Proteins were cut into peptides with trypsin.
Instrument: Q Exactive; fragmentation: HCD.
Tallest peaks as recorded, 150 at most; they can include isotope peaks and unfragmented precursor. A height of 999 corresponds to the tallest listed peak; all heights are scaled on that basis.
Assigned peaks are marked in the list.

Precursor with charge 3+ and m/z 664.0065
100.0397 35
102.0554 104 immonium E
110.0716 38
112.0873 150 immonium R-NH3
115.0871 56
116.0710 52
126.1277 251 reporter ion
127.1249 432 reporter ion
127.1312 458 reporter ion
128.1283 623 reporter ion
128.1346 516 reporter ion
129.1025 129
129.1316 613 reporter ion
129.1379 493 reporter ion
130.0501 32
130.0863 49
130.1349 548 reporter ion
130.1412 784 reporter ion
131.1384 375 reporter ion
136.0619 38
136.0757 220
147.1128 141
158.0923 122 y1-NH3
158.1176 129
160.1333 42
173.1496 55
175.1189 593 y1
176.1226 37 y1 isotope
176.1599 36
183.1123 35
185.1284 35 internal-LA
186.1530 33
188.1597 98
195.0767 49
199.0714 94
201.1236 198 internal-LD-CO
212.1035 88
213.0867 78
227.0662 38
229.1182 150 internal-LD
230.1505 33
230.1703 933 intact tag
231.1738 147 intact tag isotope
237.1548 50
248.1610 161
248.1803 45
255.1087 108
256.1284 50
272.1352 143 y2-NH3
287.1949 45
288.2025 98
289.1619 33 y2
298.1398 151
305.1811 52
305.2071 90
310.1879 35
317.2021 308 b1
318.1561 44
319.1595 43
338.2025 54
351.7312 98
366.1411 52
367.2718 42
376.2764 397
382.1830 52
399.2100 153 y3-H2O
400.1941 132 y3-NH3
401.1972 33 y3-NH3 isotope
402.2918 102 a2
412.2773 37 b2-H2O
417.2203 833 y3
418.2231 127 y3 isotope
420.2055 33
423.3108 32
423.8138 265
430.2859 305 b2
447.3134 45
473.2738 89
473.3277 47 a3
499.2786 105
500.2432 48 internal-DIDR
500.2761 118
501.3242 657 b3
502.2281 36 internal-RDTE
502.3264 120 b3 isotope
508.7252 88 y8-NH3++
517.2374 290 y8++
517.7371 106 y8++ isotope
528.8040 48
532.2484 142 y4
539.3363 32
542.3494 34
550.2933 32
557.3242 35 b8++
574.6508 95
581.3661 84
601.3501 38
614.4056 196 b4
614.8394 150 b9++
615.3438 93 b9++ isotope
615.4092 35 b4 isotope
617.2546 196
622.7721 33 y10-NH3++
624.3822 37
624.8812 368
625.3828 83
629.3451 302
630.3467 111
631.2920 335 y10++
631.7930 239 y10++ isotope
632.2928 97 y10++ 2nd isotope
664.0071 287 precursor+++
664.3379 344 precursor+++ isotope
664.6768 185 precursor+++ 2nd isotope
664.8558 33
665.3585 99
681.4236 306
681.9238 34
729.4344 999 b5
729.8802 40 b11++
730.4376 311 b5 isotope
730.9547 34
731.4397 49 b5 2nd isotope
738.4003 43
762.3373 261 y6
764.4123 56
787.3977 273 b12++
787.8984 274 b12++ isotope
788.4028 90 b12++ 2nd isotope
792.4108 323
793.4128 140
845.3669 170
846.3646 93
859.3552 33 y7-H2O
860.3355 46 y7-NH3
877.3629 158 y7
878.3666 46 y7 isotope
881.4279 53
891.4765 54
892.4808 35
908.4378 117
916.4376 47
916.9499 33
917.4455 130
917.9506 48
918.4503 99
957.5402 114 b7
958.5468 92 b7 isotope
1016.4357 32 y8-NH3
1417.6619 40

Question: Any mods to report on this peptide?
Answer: Yes. What should be reported: a TMT 6/10/11-plex tag on the N-terminus.

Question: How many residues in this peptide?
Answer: Residues: 15.

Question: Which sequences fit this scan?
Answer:
  [TMT6plex]-SLALDIDRDTEDQNR (confidence 0.99)

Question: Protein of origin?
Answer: BET1-like protein (Bet1l, O35153), residues 37 to 51; number of other genes with the same peptide: 1.

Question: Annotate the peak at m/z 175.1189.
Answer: The identity of the m/z 175.1189 peak is y1: the last residue (R), charge 1+.

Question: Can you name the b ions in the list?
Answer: b1, b2, b3, b4, b5, b7, b8, b9, b11 and b12.